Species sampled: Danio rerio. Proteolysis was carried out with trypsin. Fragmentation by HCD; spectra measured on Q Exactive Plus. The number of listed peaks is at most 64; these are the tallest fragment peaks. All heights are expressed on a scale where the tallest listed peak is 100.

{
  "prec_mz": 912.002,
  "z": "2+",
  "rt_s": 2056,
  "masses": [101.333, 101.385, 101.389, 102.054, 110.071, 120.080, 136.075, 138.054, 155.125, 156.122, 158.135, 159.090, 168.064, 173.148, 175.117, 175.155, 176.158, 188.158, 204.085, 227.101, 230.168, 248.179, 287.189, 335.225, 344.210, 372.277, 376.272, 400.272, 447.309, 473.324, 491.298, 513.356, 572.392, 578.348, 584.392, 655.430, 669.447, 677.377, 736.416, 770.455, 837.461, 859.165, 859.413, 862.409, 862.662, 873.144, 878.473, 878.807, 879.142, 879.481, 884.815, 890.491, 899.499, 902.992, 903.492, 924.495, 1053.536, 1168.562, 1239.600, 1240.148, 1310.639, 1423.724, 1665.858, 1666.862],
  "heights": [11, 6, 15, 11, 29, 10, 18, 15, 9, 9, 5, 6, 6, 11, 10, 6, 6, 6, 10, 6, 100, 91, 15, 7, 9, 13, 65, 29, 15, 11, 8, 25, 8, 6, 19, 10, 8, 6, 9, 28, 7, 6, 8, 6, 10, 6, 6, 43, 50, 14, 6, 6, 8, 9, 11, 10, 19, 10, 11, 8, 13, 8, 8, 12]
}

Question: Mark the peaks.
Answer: 376.272 is y1, 447.309 is y2, 578.348 is y3, 736.416 is y5, 837.461 is y6, 924.495 is y7, 1053.536 is y8, 1168.562 is y9, 1239.600 is y10, 1310.639 is y11, 1423.724 is y12, 287.189 is b1, 400.272 is b2, 513.356 is b3, 584.392 is b4, 655.430 is b5, 770.455 is b6, 899.499 is b7, 372.277 is a2, 902.992 is precursor-18^2, 102.054 is imm. E, 230.168 is tag ion, 903.492 is precursor-18^2 iso1

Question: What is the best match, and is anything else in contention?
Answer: (+229.16)-GILAADESTGTMAK(+229.16)
Probability: 99%